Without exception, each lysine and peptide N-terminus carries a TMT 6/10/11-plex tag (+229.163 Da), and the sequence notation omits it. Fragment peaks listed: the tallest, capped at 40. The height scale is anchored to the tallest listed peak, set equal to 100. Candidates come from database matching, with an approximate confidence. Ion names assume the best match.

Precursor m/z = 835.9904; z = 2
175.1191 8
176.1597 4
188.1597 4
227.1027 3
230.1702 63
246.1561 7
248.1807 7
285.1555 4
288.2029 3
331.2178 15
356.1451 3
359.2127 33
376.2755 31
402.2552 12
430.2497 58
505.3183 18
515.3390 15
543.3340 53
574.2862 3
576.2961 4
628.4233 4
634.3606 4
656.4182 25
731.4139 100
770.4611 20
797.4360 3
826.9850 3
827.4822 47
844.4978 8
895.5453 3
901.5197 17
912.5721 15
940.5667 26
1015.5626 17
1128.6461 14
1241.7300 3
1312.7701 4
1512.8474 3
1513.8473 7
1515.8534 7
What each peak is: 376.2755 = y1 +K | 505.3183 = y2 +E | 634.3606 = y3 +E | 731.4139 = y4 +P | 844.4978 = y5 +L | 901.5197 = y6 +G | 1015.5626 = y7 +N | 1128.6461 = y8 +L | 1241.7300 = y9 +I | 1312.7701 = y10 +A | 359.2127 = b1 +E | 430.2497 = b2 +A | 543.3340 = b3 +I | 656.4182 = b4 +L | 770.4611 = b5 +N | 827.4822 = b6 +G | 940.5667 = b7 +L | 331.2178 = a1 | 402.2552 = a2 | 515.3390 = a3 | 628.4233 = a4 | 912.5721 = a7 | 826.9850 = prec-H2O^2 | 227.1027 = int. PE | 285.1555 = int. LNG | 356.1451 = int. PEE | 230.1702 = tag ion
Suggested sequence: EAILNGLPEEK (0.99)
PTMs: only the fixed ones
Chemical formula: C69[13C]8H129N15[15N]2O23
Explained intensity: 91%
Bonds covered: 10 of 10
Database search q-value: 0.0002
Order not shown by the fragments: none

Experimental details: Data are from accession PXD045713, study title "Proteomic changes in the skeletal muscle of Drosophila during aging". Organism of origin: Drosophila melanogaster. Sample conditions: run type: fraction series; strain: w1118; material: thorax (skeletal muscle), male; mixed conditions: age 1 week and 8 weeks; fraction: 14. Enzyme used for proteolysis: trypsin. Measured on Orbitrap Fusion (HCD).